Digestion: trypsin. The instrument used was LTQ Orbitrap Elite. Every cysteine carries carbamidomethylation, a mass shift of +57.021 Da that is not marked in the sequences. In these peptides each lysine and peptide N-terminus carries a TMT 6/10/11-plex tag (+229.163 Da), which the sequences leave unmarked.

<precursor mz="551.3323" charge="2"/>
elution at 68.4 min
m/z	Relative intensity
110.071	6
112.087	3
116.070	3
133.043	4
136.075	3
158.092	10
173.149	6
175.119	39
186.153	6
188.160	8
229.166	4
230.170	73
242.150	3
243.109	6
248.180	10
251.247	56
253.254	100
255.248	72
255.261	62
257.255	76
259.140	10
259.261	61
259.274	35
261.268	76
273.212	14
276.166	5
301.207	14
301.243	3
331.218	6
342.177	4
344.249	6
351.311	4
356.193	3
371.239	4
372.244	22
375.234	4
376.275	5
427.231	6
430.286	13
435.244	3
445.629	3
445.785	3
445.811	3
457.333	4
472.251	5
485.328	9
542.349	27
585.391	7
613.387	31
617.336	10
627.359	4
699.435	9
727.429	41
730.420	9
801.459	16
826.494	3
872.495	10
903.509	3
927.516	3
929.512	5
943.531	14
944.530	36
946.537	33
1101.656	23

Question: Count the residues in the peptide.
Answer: The peptide is 8 residues long.

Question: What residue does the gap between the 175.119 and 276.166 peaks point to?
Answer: A gap of 101.047 fits threonine (T), residue mass 101.048.

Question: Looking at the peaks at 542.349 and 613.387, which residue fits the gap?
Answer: The distance between the peaks is 71.038, which fits the residue mass of alanine (A), 71.037.

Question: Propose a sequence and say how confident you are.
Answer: LQAANVTR 95%

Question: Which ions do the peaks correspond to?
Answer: y1 +R = 175.119, y2 +T = 276.166, y3 +V = 375.234, b3 +LQA = 542.349, b4 +A = 613.387, b5 +N = 727.429, b6 +V = 826.494, y1-NH3 = 158.092, y2-NH3 = 259.140, y4-NH3 = 472.251, a4 = 585.391, a5 = 699.435, precursor = 1101.656, immonium R-NH3 = 112.087, intact tag = 230.170

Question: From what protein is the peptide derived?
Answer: Uncharacterized protein (MGAL_10B029899, A0A8B6FBE7), residues 242 to 249.

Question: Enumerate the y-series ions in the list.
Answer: y1, y2 and y3.

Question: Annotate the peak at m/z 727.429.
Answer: For m/z 727.429, the assignment is b5: the first 5 residues (LQAAN), charge 1+.

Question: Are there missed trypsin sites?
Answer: It has none.